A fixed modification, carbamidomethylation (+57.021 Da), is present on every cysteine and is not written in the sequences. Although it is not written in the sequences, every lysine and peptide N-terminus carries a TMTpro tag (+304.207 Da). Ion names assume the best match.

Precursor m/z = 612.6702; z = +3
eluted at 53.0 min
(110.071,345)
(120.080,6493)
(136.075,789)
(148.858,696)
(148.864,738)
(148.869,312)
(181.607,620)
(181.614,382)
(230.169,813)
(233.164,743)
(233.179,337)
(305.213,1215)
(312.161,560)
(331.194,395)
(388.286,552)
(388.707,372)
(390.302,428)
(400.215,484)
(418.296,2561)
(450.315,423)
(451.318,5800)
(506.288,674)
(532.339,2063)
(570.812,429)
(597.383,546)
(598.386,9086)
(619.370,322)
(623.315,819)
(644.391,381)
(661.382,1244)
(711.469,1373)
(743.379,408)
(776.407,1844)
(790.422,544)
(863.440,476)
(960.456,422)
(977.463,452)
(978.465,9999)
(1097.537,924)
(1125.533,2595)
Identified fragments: 451.318 -> y1 +K | 598.386 -> y2 +F | 711.469 -> y3 +I | 418.296 -> b1 +L | 532.339 -> b2 +N | 661.382 -> b3 +E | 776.407 -> b4 +D | 863.440 -> b5 +S | 978.465 -> b6 +D | 1125.533 -> b7 +F | 960.456 -> b6-H2O | 390.302 -> a1 | 1097.537 -> a7 | 120.080 -> imm F | 305.213 -> cleaved tag
Peptide call: LNEDSDFIFK - very high, 99%
Mass error: -4.0 ppm; Intensity explained: 78%; Backbone bonds with an ion: 9 of 9; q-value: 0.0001; From protein: Isoform MEFA of Myocyte-specific enhancer factor 2A (MEF2A, Q02078-2); Protein positions: 118-127; Organism: Homo sapiens

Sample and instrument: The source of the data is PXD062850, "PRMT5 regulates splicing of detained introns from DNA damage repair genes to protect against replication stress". The sample derives from Homo sapiens. Sample details: material: Merkel cell carcinoma cells. Proteins were subjected to digestion with trypsin. Measured on Orbitrap Eclipse (HCD).